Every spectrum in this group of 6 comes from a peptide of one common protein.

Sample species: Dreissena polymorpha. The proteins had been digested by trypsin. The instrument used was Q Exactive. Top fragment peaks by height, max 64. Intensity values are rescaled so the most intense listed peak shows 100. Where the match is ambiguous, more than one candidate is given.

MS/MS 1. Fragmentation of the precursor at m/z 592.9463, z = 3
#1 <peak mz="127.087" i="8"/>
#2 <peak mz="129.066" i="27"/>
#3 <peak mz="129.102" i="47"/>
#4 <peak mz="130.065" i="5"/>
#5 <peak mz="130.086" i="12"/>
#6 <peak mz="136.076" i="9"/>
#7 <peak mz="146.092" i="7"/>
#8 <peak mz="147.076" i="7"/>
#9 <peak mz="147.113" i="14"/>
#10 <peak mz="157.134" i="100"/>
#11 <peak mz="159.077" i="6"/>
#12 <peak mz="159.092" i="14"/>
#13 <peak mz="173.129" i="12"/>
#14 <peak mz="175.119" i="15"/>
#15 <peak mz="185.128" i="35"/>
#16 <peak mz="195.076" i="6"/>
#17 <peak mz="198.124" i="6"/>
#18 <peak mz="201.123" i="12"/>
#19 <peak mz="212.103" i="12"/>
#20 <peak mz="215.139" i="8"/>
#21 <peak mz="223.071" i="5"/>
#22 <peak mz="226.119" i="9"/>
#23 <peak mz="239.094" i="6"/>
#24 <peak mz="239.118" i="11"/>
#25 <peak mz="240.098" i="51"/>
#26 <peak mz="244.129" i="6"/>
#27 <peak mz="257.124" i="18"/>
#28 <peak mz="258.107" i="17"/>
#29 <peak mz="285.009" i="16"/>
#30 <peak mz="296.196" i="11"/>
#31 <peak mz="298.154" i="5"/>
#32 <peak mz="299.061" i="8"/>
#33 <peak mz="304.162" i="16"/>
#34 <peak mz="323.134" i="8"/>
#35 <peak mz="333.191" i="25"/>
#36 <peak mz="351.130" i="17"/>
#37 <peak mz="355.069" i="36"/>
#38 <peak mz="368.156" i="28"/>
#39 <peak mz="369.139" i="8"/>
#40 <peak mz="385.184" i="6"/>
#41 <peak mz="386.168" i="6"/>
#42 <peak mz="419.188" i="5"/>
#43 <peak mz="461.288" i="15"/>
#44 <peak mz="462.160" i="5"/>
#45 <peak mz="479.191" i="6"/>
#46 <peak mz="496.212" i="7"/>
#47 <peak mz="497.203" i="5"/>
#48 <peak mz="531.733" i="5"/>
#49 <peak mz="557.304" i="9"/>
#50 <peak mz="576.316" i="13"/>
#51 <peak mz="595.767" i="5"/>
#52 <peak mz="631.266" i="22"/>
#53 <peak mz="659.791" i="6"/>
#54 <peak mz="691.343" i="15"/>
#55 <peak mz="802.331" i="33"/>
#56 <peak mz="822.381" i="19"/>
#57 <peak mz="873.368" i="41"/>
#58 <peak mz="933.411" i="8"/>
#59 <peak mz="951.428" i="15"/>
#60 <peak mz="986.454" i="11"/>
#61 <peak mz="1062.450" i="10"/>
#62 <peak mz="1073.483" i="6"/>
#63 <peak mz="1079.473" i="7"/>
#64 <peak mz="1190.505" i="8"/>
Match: ALEQQQQEMDDKWK (very high)
Peak assignments: y1-H2O at 129.102, y1-NH3 at 130.086, y1 at 147.113, a2 at 157.134, Imm-W at 159.092, b2 at 185.128, y2 at 333.191, EQQ-H2O internal at 368.156, QQQ internal at 385.184, EQQ internal at 386.168, y3 at 461.288, y8-NH3 2+ at 531.733, y4 at 576.316, y9-NH3 2+ at 595.767, y10-NH3 2+ at 659.791, y5 at 691.343, y6 at 822.381, y7-H2O at 933.411, y7 at 951.428, y8-NH3 at 1062.450, y8 at 1079.473, y9-NH3 at 1190.505

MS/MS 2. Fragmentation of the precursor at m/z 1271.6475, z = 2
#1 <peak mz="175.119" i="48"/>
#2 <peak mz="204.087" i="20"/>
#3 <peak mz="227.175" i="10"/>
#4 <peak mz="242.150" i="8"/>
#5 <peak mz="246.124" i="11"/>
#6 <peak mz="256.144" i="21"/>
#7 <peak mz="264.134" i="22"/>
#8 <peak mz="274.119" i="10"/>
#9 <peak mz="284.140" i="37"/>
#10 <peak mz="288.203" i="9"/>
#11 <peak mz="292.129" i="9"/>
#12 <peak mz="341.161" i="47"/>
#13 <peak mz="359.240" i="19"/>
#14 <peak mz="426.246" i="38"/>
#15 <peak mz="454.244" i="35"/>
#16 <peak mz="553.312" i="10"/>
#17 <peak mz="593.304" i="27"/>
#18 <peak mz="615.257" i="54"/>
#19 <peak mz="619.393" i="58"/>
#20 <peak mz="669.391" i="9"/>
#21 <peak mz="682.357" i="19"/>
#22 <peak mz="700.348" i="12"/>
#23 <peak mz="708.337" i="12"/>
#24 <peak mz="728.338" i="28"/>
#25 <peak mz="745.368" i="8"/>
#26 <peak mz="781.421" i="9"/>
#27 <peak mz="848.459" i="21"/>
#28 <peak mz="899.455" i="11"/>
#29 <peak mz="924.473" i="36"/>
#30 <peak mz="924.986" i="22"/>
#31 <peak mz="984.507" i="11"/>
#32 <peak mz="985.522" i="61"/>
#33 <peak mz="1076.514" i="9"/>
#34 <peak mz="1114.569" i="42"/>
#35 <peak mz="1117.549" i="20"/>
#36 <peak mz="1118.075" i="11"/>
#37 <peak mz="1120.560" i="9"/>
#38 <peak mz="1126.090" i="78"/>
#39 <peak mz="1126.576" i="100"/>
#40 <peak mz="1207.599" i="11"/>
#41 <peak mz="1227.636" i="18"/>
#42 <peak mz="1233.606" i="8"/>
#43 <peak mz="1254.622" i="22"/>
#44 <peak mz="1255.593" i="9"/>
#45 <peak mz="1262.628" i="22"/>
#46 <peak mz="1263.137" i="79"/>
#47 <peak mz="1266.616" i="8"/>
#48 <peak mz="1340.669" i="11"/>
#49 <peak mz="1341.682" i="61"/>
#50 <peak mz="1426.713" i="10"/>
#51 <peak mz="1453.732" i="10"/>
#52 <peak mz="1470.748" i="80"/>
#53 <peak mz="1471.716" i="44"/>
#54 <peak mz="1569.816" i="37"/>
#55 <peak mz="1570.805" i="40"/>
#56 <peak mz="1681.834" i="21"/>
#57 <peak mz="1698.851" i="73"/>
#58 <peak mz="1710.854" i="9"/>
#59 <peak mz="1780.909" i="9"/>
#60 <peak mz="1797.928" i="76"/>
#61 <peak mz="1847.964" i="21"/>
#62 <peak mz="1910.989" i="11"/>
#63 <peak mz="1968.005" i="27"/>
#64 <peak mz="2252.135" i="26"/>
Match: QYPWGIVEVENLEHNDFLALR (high)
Peak assignments: y1 at 175.119, PW-CO internal at 256.144, a2 at 264.134, b2-H2O at 274.119, PW internal at 284.140, y2 at 288.203, b2 at 292.129, PWG internal at 341.161, y3 at 359.240, PWGI internal at 454.244, PWGIV internal at 553.312, b5-NH3 at 615.257, y5 at 619.393, PWGIVE internal at 682.357, b6-NH3 at 728.338, b6 at 745.368, y7 at 848.459, y15 2+ at 899.455, y17 2+ at 984.507, y8 at 985.522, y9 at 1114.569, y19-NH3 2+ at 1117.549, y19 2+ at 1126.090, y20 2+ at 1207.599, y10 at 1227.636, prec-H2O 2+ at 1262.628, prec-NH3 2+ at 1263.137, y11 at 1341.682, y12-NH3 at 1453.732, y12 at 1470.748, y13 at 1569.816, y14-NH3 at 1681.834, y14 at 1698.851, y15-NH3 at 1780.909, y15 at 1797.928, y16 at 1910.989, y17 at 1968.005

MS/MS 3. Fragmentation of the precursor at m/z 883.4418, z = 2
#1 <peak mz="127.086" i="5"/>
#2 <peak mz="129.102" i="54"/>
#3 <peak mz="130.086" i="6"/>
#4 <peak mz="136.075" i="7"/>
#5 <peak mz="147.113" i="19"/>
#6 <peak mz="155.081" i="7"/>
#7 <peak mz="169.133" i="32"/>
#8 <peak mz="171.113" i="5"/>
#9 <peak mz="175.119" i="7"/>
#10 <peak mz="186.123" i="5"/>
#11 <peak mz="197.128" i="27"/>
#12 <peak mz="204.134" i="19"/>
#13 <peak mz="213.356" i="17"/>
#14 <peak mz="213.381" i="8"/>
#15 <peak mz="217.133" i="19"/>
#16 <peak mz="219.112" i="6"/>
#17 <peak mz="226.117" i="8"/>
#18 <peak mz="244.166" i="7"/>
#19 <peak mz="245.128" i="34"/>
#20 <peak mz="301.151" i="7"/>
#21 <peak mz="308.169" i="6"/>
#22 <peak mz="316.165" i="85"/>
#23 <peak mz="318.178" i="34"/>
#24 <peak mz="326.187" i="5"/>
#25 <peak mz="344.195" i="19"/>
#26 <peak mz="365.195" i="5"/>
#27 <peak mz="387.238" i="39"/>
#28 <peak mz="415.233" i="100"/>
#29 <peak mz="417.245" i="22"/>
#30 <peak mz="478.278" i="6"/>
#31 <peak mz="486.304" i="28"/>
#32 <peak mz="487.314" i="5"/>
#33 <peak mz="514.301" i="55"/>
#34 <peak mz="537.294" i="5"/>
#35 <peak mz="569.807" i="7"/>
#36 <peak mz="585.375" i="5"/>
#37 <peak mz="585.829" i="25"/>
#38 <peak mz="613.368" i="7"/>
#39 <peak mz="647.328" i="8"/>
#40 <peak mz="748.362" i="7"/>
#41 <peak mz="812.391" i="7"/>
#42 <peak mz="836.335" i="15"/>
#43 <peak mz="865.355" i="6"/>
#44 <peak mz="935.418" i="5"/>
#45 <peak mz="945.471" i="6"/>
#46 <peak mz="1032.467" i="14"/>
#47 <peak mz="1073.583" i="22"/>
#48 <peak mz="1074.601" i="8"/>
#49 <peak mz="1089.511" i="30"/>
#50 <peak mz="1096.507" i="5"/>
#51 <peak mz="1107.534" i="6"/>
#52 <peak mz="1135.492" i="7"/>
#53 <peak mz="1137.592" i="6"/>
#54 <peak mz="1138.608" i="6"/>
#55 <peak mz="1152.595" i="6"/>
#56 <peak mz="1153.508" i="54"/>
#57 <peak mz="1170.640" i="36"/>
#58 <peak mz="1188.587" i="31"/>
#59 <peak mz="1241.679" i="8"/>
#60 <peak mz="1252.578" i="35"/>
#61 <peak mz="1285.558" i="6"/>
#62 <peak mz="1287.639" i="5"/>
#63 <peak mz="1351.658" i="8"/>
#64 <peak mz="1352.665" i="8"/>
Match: VPFAVVGSNM[Oxidation]TTEVNGK (very high)
Peak assignments: y1-H2O at 129.102, y1-NH3 at 130.086, y1 at 147.113, a2 at 169.133, AV internal at 171.113, y2-H2O at 186.123, b2 at 197.128, y2 at 204.134, PF-CO internal at 217.133, FA internal at 219.112, PF internal at 245.128, y3-NH3 at 301.151, PFA internal at 316.165, y3 at 318.178, b3-H2O at 326.187, b3 at 344.195, a4 at 387.238, b4 at 415.233, y4 at 417.245, a5 at 486.304, b5 at 514.301, a6 at 585.375, b6 at 613.368, y6 at 647.328, y11-CH4SO at 1089.511, y10 at 1096.507, y11-H2O at 1135.492, y11 at 1153.508, y12-CH4SO at 1188.587, y12 at 1252.578, y13 at 1351.658, y13 isotope at 1352.665

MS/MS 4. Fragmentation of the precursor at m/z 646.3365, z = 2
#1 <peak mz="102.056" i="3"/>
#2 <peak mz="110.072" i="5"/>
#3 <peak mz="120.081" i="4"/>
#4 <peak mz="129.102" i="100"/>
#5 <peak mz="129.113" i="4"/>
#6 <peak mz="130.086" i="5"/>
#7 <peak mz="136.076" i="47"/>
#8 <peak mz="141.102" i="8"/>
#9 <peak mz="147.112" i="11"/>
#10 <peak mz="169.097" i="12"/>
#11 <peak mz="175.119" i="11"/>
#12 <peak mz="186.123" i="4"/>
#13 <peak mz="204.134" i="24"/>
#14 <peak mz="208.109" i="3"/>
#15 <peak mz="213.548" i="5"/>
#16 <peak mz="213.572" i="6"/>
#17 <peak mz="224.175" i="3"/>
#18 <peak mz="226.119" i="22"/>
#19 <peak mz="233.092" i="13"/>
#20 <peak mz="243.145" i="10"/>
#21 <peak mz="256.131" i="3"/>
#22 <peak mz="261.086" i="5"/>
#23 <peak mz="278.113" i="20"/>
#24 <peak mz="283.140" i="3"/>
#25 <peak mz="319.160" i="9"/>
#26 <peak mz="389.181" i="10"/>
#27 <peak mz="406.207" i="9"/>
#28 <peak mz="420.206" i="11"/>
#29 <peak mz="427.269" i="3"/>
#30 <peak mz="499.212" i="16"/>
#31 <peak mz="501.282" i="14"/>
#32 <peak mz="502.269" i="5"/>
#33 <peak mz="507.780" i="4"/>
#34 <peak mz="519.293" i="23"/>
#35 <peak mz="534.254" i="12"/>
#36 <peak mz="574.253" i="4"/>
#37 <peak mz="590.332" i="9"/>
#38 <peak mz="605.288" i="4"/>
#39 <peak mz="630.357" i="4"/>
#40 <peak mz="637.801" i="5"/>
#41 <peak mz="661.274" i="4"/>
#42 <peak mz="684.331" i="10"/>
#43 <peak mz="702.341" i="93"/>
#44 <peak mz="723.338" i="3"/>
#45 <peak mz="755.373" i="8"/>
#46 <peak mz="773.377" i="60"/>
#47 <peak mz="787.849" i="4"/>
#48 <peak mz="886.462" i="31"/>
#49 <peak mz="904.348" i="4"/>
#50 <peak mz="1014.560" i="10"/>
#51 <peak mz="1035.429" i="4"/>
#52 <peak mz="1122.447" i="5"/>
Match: YNKLAPANTDGK (very high)
Peak assignments: y1-H2O at 129.102, y1-NH3 at 130.086, Imm-Y at 136.076, AP-CO internal at 141.102, y1 at 147.112, AP internal at 169.097, y2-H2O at 186.123, y2 at 204.134, NK internal at 243.145, b2-NH3 at 261.086, b2 at 278.113, PAN internal at 283.140, y3 at 319.160, b3-NH3 at 389.181, b3 at 406.207, y4 at 420.206, PANTD internal at 499.212, b4-H2O at 501.282, b4-NH3 at 502.269, y10 2+ at 507.780, b4 at 519.293, y5 at 534.254, b5 at 590.332, y6 at 605.288, y7-H2O at 684.331, y7 at 702.341, y8-H2O at 755.373, y8 at 773.377, y9 at 886.462, y10 at 1014.560

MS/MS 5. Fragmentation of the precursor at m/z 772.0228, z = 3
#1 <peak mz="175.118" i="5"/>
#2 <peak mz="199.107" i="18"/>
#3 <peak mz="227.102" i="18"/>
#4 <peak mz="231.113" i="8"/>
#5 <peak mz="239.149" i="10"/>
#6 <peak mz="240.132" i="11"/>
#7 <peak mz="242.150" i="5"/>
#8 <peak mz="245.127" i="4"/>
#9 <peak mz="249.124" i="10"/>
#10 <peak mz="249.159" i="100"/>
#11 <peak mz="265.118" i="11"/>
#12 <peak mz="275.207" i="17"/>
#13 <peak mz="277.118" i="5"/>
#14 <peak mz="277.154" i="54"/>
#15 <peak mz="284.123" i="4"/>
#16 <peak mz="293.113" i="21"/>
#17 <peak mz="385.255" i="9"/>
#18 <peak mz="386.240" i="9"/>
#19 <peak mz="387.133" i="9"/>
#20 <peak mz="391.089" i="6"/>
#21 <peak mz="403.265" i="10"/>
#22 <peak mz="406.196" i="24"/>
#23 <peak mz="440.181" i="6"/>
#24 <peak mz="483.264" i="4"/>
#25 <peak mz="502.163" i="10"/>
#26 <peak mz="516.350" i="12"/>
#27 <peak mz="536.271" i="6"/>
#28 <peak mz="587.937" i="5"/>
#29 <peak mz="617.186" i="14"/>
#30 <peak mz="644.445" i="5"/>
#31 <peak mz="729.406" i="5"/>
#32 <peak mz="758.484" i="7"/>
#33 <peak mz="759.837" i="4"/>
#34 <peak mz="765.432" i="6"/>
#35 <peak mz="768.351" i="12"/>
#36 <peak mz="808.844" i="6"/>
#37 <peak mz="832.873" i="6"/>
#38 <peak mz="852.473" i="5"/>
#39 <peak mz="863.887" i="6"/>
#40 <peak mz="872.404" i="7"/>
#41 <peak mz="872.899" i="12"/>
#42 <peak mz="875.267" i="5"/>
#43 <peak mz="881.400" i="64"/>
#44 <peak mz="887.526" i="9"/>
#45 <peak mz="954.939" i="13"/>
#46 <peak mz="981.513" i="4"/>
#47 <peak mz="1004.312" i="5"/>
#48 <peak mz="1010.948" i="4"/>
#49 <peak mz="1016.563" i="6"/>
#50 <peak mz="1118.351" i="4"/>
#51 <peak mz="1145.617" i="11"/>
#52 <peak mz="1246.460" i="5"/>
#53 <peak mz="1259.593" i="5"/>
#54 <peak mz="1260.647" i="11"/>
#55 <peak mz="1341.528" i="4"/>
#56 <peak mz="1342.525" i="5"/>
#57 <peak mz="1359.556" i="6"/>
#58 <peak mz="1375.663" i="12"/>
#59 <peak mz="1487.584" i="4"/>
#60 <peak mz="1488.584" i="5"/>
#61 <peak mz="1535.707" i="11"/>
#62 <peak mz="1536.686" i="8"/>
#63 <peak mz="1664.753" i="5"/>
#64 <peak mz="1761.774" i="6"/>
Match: IYEFPEC[Carbamidomethyl]DDEEENKIQKK (very high)
Peak assignments: PE-CO internal at 199.107, PE internal at 227.102, IQ internal at 242.150, FP internal at 245.127, EF-CO internal at 249.124, a2 at 249.159, YE-CO internal at 265.118, y2 at 275.207, EF internal at 277.118, b2 at 277.154, YE internal at 293.113, y3-H2O at 385.255, y3-NH3 at 386.240, PEC[Carbamidomethyl] internal at 387.133, C[Carbamidomethyl]DD internal at 391.089, y3 at 403.265, b3 at 406.196, YEF internal at 440.181, y4 at 516.350, PEC[Carbamidomethyl]DD internal at 617.186, y5 at 644.445, y6 at 758.484, y12-NH3 2+ at 759.837, y12 2+ at 768.351, y13 2+ at 832.873, y14-H2O 2+ at 872.404, y14-NH3 2+ at 872.899, y14 2+ at 881.400, y7 at 887.526, y15 2+ at 954.939, y16-NH3 2+ at 1010.948, y8 at 1016.563, y9 at 1145.617, y10 at 1260.647, y11 at 1375.663, y12 at 1535.707, y13 at 1664.753, y14 at 1761.774

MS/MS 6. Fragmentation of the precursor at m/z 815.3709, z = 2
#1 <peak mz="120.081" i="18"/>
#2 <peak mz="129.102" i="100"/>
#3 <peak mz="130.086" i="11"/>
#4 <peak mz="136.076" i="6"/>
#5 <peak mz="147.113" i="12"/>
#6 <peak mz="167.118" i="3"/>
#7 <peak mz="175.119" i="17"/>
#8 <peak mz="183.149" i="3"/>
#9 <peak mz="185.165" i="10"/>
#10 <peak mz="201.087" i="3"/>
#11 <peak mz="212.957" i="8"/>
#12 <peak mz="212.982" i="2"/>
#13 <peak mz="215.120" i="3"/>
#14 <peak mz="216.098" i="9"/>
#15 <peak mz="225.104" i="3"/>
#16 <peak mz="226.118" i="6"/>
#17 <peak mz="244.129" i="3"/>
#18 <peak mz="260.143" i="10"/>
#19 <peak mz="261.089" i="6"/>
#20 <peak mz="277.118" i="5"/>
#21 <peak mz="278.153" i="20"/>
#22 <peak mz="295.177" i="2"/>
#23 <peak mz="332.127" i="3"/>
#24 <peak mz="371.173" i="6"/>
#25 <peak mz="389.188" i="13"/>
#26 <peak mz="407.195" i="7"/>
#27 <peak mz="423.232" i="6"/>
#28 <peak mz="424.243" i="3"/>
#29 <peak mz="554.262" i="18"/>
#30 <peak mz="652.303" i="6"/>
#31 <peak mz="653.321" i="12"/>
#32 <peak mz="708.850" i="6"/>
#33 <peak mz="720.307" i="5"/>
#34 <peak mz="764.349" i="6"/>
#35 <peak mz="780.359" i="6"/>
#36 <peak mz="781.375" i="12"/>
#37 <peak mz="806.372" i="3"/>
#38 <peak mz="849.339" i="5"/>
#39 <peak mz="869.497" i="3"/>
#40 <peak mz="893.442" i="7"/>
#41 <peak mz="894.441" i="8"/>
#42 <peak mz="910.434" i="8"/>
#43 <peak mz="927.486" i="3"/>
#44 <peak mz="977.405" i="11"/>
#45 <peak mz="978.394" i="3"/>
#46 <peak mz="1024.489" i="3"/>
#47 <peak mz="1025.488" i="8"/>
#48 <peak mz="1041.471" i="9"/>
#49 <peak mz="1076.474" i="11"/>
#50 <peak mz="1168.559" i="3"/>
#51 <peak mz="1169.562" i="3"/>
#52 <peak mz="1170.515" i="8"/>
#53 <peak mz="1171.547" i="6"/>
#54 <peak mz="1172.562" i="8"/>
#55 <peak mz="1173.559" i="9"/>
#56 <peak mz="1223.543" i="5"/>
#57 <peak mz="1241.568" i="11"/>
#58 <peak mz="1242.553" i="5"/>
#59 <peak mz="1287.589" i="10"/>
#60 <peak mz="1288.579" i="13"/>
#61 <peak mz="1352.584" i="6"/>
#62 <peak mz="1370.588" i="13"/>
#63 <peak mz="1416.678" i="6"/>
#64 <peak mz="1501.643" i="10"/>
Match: KMEAEMEQVFEMK (very high)
Peak assignments: Imm-F at 120.081, y1-H2O at 129.102, y1-NH3 at 130.086, y1 at 147.113, EA internal at 201.087, b2 at 260.143, ME internal at 261.089, FE internal at 277.118, y2 at 278.153, MEA internal at 332.127, b3-H2O at 371.173, b3 at 389.188, y3 at 407.195, y4 at 554.262, b6 at 720.307, b7 at 849.339, y7 at 910.434, b8 at 977.405, y8 at 1041.471, b9 at 1076.474, y9 at 1170.515, b10 at 1223.543, b11 at 1352.584, y11 at 1370.588, y12 at 1501.643
Apparently also in the isolation window: VIKDFMIQGGDFTR (2+, m/z 813.92): y1 at 175.119, y3 at 423.232, y6 at 652.303, y7 at 780.359, y8 at 893.442, y9 at 1024.489, y10 at 1171.547

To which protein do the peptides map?
Septin-7 (DPMN_193082, A0A9D3Y618).

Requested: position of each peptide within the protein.
IYEFPECDDEEENKIQKK (284-301), VPFAVVGSNMTTEVNGK (306-322), QYPWGIVEVENLEHNDFLALR (328-348), YNKLAPANTDGK (373-384), KMEAEMEQVFEMK (411-423), ALEQQQQEMDDKWK (448-461).

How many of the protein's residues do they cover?
The peptides include 95 of the 495 residues of the protein (19%).